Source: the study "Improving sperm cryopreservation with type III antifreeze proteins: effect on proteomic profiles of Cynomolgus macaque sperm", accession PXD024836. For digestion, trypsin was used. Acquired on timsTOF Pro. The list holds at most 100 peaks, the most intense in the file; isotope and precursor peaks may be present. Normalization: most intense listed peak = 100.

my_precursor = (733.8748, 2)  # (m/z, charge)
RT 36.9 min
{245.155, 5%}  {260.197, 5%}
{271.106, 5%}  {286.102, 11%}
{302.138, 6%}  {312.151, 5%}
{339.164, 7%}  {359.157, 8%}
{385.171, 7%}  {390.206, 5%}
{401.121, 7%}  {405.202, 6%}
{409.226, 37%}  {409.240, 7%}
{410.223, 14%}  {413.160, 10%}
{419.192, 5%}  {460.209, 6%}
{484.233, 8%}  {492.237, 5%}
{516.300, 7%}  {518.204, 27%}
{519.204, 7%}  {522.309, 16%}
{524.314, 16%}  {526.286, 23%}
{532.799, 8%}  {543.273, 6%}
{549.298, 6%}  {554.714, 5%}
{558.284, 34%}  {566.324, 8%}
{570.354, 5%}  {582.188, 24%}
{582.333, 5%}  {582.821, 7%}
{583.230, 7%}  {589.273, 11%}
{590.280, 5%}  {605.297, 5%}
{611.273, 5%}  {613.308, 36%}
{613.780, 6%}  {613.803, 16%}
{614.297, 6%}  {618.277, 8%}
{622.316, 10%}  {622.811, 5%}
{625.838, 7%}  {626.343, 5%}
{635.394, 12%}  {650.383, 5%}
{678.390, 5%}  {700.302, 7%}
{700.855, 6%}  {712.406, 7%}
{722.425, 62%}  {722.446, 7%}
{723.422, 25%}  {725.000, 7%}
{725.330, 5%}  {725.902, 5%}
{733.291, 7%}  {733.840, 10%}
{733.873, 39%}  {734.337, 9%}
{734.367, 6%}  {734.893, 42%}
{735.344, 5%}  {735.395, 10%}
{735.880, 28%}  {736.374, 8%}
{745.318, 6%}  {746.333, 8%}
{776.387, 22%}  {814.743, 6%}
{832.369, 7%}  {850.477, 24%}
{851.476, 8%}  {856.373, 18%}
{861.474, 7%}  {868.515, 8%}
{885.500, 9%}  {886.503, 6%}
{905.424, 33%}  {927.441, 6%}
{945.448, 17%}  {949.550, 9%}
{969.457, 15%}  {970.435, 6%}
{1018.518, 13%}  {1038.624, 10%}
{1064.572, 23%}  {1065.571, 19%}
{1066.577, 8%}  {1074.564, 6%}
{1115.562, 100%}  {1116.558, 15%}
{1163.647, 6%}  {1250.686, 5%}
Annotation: 409.226 y_3; 522.309 y_4; 635.394 y_5; 722.425 y_6; 850.477 y_7; 949.550 y_8; 1064.572 y_9; 532.799 y_9 2+; 1163.647 y_10; 582.333 y_10 2+; 1250.686 y_11; 625.838 y_11 2+; 518.204 b_5; 745.318 b_7; 832.369 b_8; 945.448 b_9; 286.102 b_3-H2O; 385.171 b_4-H2O; 927.441 b_9-H2O; 733.873 parent 2+; 519.204 b_5 M+1; 626.343 y_11 2+ M+1; 723.422 y_6 M+1; 851.476 y_7 M+1; 1065.571 y_9 M+1; 1066.577 y_9 M+2
First choice: TDSVDVQSILPHR (prob. 99%)
Modifications: none
Elemental formula: C62H103N19O22
Theoretical neutral mass: 1465.7525 Da
Precursor error: -11.9 ppm
Intensity explained: 33%
Bonds covered: 9 of 12
Measured neutral mass: 1465.735 Da
Cleavage: one end was not made by the enzyme
Residues whose order the peaks leave open: T1-D2, P11-R13